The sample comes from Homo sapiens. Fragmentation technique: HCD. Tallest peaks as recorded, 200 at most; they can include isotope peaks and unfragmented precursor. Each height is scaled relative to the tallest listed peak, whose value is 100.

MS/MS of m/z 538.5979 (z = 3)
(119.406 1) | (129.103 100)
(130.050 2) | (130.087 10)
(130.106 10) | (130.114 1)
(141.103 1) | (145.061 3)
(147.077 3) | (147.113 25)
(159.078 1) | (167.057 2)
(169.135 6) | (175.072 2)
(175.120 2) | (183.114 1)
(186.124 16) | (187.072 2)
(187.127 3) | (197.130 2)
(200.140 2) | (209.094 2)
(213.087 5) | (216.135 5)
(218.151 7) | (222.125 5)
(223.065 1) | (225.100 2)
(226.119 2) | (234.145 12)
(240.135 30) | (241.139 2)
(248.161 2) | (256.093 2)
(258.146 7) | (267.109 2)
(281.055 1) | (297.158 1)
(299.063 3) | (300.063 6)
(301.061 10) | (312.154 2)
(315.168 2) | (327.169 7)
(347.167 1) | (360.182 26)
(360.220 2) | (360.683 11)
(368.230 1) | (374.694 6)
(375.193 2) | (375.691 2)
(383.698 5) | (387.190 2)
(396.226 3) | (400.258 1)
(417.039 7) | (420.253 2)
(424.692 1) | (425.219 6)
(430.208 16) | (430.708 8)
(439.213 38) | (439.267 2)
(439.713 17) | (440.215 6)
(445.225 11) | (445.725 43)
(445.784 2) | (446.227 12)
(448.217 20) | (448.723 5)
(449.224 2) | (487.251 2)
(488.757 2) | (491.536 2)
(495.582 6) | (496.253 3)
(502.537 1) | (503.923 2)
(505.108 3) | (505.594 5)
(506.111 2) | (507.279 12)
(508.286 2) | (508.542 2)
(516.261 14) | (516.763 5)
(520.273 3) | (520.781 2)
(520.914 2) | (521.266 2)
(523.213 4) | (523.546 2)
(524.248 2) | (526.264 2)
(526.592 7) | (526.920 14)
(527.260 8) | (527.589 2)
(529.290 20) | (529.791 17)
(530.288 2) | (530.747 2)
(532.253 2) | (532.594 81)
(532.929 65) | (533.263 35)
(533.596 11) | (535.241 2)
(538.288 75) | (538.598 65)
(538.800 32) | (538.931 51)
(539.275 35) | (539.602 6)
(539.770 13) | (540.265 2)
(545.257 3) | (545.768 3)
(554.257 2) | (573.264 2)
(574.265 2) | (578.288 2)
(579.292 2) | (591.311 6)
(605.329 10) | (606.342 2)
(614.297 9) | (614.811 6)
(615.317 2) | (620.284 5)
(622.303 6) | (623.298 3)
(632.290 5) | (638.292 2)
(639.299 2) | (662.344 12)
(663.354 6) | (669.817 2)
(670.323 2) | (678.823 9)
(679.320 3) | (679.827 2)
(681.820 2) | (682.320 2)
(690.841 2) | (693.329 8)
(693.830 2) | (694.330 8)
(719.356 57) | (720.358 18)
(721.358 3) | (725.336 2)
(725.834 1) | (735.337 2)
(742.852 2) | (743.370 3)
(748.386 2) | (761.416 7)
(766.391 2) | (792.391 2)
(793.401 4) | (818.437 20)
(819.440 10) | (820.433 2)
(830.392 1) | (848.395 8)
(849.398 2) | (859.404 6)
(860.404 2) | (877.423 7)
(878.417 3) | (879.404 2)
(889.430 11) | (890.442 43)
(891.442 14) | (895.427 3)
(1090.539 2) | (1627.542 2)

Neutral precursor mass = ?
1612.772 Da, obtained as 3 × (m/z − 1.00728).

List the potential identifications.
  EKEHNKEPDSSVSK (prob. 99%)

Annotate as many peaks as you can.
129.103 -> y1-H2O | 130.087 -> y1-NH3 | 130.106 -> y1-H2O isotope | 147.077 -> internal SS-CO | 147.113 -> y1 | 175.072 -> internal SS | 213.087 -> internal PD | 216.135 -> y2-H2O | 234.145 -> y2 | 240.135 -> b2-H2O | 241.139 -> b2-H2O isotope | 258.146 -> b2 | 267.109 -> internal EH | 360.182 -> y7²⁺ | 360.683 -> y7²⁺ isotope | 374.694 -> b6-H2O²⁺ | 375.193 -> b6-H2O²⁺ isotope | 375.691 -> b6-H2O²⁺ 2nd isotope | 383.698 -> b6²⁺ | 387.190 -> b3 | 420.253 -> y4 | 439.213 -> b7-H2O²⁺ | 439.713 -> b7-H2O²⁺ isotope | 440.215 -> b7-H2O²⁺ 2nd isotope | 448.217 -> b7²⁺ | 448.723 -> b7²⁺ isotope | 449.224 -> b7²⁺ 2nd isotope | 488.757 -> y9²⁺ | 495.582 -> y13³⁺ | 496.253 -> a4 | 507.279 -> y5 | 508.286 -> y5 isotope | 524.248 -> b4 | 532.594 -> precursor-H2O³⁺ | 532.929 -> precursor-H2O³⁺ isotope | 533.263 -> precursor-H2O³⁺ 2nd isotope | 533.596 -> precursor-H2O³⁺ 3rd isotope | 538.598 -> precursor³⁺ | 538.931 -> precursor³⁺ isotope | 545.257 -> b9-H2O²⁺ | 545.768 -> y10²⁺ | 554.257 -> b9²⁺ | 614.297 -> y11²⁺ | 620.284 -> b5-H2O | 622.303 -> y6 | 632.290 -> b11-H2O²⁺ | 638.292 -> b5 | 639.299 -> b5 isotope | 669.817 -> y12-H2O²⁺ | 670.323 -> y12-H2O²⁺ isotope | 678.823 -> y12²⁺ | 679.320 -> y12²⁺ isotope | 679.827 -> y12²⁺ 2nd isotope | 681.820 -> b12-H2O²⁺ | 682.320 -> b12-H2O²⁺ isotope | 719.356 -> y7 | 720.358 -> y7 isotope | 721.358 -> y7 2nd isotope | 725.336 -> b13-H2O²⁺ | 725.834 -> b13-H2O²⁺ isotope | 748.386 -> b6-H2O | 766.391 -> b6 | 830.392 -> y8-H2O | 848.395 -> y8 | 849.398 -> y8 isotope | 877.423 -> b7-H2O | 895.427 -> b7 | 1090.539 -> y10